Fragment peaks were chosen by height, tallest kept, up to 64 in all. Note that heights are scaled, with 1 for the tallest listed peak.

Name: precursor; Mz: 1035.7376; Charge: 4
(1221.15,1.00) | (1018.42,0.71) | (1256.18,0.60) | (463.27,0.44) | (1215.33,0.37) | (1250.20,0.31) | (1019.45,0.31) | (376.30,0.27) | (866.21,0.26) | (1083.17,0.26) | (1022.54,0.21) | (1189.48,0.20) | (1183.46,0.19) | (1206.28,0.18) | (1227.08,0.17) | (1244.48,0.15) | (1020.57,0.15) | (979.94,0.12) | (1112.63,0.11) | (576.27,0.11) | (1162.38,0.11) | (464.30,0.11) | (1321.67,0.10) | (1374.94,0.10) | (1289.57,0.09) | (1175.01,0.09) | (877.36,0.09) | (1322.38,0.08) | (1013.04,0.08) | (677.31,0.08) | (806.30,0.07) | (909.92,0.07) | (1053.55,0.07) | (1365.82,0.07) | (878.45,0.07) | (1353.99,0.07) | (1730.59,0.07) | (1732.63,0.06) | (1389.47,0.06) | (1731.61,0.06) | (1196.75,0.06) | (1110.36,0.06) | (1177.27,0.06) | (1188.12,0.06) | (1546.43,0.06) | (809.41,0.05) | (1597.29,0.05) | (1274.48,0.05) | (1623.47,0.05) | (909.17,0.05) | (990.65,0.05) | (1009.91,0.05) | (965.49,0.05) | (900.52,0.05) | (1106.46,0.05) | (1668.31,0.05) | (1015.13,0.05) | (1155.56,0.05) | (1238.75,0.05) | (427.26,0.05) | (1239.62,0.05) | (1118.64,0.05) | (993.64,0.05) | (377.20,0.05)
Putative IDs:
  [+229.1629]-SLQDDTEPENGSDISSAENEQTEADQATAAETLSK[+229.1629] - probable, 90%
Elemental formula: C162[13C]8H273N43[15N]2O74 | Share of listed intensity explained: 32% | Bond coverage: 12 of 34 | Taxon: Mus musculus | Precursor neutral mass: 4138.921 Da
Annotated peaks:
376.30,y1
377.20,y1 iso1
463.27,y2
464.30,y2 iso1
576.27,y3
677.31,y4
806.30,y5
877.36,y6
979.94,b17-H2O^2 or b17-NH3^2
1018.42,b7 or y17^2
1083.17,y18^2
1118.64,y19^2
1162.38,y20^2
1175.01,b20^2
1244.48,b9
1730.59,b14
1731.61,b14 iso1

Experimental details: The sample originates from Mus musculus. Enzyme used for proteolysis: trypsin. Fragmentation was carried out by CID. Fragment masses are of low resolution, good to about 0.5 m/z.